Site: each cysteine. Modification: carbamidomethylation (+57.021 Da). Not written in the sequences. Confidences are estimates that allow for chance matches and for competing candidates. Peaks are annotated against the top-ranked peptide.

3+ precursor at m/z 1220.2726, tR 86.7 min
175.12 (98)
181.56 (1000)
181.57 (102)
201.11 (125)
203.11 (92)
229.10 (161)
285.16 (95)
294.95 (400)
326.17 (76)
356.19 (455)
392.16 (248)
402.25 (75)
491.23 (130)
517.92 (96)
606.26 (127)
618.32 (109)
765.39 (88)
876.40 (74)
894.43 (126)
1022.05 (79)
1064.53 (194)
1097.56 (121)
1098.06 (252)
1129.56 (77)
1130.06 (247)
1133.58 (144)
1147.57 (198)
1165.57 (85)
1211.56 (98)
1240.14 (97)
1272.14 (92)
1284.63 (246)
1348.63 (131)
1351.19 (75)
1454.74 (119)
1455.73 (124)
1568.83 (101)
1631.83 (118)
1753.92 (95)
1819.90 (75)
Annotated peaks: 175.12 y1; 285.16 NVA internal; 326.17 PEV internal; 356.19 b3; 392.16 PMY internal; 402.25 y3; 491.23 PMYV internal; 606.26 PMYVD internal; 618.32 y5; 765.39 y6; 894.43 y7; 1064.53 y8; 1097.56 y18-CH4SO++; 1098.06 y18-CH4SO++ M+1; 1129.56 y18++; 1147.57 b21-NH3++; 1211.56 y9; 1284.63 y10-CH4SO; 1348.63 y10; 1454.74 y11-CH4SO; 1631.83 y12; 1753.92 y14-CH4SO
Shortlist:
  ANK[Acetyl]PMYVDGVNVAPEVDSVLK[Acetyl]HM[Oxidation]K[Acetyl]EFSEQVR: 40%
  another sequence or form: 60%

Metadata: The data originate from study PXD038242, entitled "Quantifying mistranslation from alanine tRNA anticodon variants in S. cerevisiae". organism=Saccharomyces cerevisiae. Sample conditions: material: cells; medium: medium lacking leucine and uracil. Proteins were digested with trypsin. Data were collected with HCD fragmentation on Orbitrap Eclipse.